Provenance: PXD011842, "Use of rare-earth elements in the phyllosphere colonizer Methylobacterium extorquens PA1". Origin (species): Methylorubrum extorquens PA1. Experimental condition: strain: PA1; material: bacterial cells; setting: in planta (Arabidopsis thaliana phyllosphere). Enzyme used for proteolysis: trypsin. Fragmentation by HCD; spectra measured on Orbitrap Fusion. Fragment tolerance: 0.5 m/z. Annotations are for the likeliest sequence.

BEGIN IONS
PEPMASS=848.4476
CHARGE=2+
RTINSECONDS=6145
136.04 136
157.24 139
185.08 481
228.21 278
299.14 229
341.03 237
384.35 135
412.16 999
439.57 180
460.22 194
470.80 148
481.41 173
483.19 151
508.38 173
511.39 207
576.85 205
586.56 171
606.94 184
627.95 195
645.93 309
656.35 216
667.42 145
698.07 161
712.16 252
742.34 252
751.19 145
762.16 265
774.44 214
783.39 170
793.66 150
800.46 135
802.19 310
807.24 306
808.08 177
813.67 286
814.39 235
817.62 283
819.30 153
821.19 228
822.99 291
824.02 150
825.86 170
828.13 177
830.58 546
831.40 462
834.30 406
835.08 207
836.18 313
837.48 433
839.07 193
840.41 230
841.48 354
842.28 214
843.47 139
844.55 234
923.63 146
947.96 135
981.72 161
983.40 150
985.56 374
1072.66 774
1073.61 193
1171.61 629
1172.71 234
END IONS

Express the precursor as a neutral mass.
1694.881 Da, where the mass equals 2 times (m/z − 1.00728).

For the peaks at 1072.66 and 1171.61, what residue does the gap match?
The difference is 98.95, which corresponds to valine (V), residue mass 99.07.

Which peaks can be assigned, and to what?
742.34 is y6 | 985.56 is y8 | 1072.66 is y9 | 1171.61 is y10 | 586.56 is y10^2 | 185.08 is b2 | 412.16 is b4 | 157.24 is a2 | 384.35 is a4 | 508.38 is b5-17 or y4 | 1073.61 is y9 isotope | 1172.71 is y10 isotope

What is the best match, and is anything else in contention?
IAINIVSGWFSGEFR (secure)

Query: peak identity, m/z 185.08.
For m/z 185.08, the assignment is b2: the first 2 residues (IA), charge 1+.

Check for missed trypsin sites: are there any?
No.

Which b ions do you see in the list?
b2 and b4.

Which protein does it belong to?
Alkanesulfonate monooxygenase (Mchl_3956, B7KYL6), residues 120 to 134.